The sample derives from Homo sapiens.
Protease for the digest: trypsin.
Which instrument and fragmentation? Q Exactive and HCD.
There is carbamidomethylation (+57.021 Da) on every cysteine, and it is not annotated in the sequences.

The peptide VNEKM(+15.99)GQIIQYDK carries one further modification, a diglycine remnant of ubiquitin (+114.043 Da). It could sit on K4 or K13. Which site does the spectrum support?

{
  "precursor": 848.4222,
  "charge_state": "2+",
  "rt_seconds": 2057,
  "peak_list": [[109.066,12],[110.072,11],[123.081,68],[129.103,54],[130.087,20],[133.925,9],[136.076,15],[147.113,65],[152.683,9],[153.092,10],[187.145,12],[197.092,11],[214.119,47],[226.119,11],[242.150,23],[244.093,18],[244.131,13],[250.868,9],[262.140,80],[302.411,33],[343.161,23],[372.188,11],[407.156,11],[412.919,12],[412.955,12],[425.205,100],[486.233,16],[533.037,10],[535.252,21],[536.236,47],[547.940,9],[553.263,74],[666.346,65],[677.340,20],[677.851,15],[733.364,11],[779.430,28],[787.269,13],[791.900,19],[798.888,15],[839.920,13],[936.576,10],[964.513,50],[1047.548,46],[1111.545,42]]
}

K4 accounts for y_2 at 262.140, y_3 at 425.205 and y_4 at 553.263, which K13 cannot do. The site of modification is K4; the peptide is VNEK(+114.04)M(+15.99)GQIIQYDK.

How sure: very high
Ion assignments:
y_3	425.205
y_2	262.140
y_4	553.263
y_1	147.113
y_5	666.346
y_1-H2O	129.103
y_8	964.513
y_4-NH3	536.236
b_2	214.119
y_9-CH4SO	1047.548
y_9	1111.545
y_6	779.430
int QI	242.150
b_3	343.161
y_4-H2O	535.252
y_1-NH3	130.087
y_10^2+	677.340
int NE	244.093
int NEK(+114.04)	486.233
immonium Y	136.076
y_12^2+	798.888
y_2-H2O	244.131
int EK(+114.04)	372.188
b_2-NH3	197.092
int QYD	407.156